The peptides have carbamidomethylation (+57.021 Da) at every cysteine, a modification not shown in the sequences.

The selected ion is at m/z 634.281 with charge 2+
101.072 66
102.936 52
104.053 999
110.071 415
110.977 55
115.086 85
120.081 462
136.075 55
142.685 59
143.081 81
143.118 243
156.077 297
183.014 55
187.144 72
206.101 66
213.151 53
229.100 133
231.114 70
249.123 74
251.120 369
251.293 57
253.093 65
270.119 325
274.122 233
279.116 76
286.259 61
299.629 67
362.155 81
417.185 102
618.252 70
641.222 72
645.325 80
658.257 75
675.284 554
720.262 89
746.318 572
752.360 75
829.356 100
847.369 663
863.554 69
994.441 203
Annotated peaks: 104.05 (imm(M)), 847.37 (y8), 746.32 (y7), 675.28 (y6), 120.08 (imm(F)), 110.07 (imm(H)), 251.12 (MF-28 internal), 270.12 (y2), 156.08 (y1), 274.12 (b3), 994.44 (y9), 417.19 (y3), 829.36 (y8-18), 115.09 (a2), 143.08 (b2), 279.12 (MF internal), 658.26 (y6-17), 249.12 (FT internal), 231.11 (FT-18 internal), 253.09 (y2-17)
Suggested sequence: AAMFTAGSNFNH (very high, 99%)
Formula: C55H78N16O17S

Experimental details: Derived from Homo sapiens. The sample: material: cultured cells; method: SILAC triplex (light, medium, heavy), Q Exactive HCD DDA; mixed cell types: embryonic stem cells, embryonic stem cell-derived MSC, bone marrow-derived MSC; extract: cytosolic protein fraction; fraction: 9. Fragmentation technique: HCD.